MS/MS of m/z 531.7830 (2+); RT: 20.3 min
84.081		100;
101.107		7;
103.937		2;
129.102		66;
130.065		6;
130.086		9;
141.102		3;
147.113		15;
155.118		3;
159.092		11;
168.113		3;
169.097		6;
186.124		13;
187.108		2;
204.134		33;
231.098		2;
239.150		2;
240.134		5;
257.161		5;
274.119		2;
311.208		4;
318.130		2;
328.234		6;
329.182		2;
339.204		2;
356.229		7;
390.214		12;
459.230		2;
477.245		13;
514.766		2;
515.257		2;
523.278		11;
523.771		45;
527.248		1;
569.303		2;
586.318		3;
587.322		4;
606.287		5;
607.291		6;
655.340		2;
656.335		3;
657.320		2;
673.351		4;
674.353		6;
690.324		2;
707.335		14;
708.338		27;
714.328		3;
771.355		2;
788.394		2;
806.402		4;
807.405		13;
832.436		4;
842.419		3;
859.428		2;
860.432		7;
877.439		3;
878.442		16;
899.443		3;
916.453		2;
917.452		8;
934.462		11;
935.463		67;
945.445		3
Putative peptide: KGAVTESWGK [confident, 99%]
Formula: C47H75N13O15 | Backbone bonds with an ion: 9 of 9
Ions assigned: imm K-NH3 (84.081), a1+ (101.107), y1-H2O+ (129.102), y1-NH3+ (130.086), y1+ (147.113), imm W (159.092), b2-H2O+ (168.113), b2-NH3+ (169.097), b2+ (186.124), y2-NH3+ (187.108), y2+ (204.134), b3-H2O+ (239.150), b3-NH3+ (240.134), b3+ (257.161), internal-TES (318.130), a4+ (328.234), internal-GAVT (329.182), b4-NH3+ (339.204), b4+ (356.229), y3+ (390.214), y4-H2O+ (459.230), y4+ (477.245), b6+ (586.318), y5+ (606.287), b7-H2O+ (655.340), b7+ (673.351), y6+ (707.335), y7-H2O+ (788.394), y7+ (806.402), b8+ (859.428), y8+ (877.439), b9+ (916.453), y9+ (934.462)

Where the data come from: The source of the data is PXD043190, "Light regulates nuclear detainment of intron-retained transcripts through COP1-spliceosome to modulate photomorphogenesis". Organism(s): Arabidopsis thaliana. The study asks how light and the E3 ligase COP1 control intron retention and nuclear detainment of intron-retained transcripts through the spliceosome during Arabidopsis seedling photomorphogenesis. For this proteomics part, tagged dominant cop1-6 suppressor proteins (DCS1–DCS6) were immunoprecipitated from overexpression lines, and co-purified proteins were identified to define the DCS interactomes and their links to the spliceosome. Sample conditions: genotype: DCS1 overexpression (YFP tag); treatment: immunoprecipitation bait DCS1 (YFP tag). Protein digestion was performed with trypsin. Run on Orbitrap Fusion, fragmented with HCD.